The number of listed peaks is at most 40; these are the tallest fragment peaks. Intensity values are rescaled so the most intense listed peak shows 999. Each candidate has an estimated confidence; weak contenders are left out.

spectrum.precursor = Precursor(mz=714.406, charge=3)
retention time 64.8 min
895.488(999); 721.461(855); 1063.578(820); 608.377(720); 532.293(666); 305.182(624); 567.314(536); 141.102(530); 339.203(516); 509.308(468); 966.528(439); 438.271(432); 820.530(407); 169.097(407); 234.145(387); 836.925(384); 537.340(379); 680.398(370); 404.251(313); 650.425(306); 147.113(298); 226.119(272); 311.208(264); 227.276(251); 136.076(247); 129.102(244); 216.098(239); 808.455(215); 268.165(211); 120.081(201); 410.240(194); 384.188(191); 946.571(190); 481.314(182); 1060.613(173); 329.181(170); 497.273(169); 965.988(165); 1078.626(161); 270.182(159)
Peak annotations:
147.113	y1
234.145	y2
305.182	y3
404.251	y4
567.314	y5
680.398	y6
808.455	y7
895.488	y8
966.528	y9
1063.578	y10
532.293	y10^2
169.097	b2
226.119	b3
339.203	b4
410.240	b5
509.308	b6
608.377	b7
721.461	b8
820.530	b9
1078.626	b12
129.102	y1-18
946.571	b11-18
1060.613	b12-18
141.102	a2
311.208	a4
481.314	a6
216.098	SQ internal
268.165	PGL internal
270.182	AVV internal
329.181	SQI internal
384.188	PASQ internal
438.271	PGLAV internal
497.273	PASQI internal
537.340	PGLAVV internal
136.076	imm Y
Proposed peptides:
- APGLAVVLVGSNPASQIYVASK - 0.99
Monoisotopic mass: 2140.1892 Da | Matched intensity: 91% | Cleavages seen: 18 of 21

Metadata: The digestion used trypsin. Spectra were acquired by HCD fragmentation.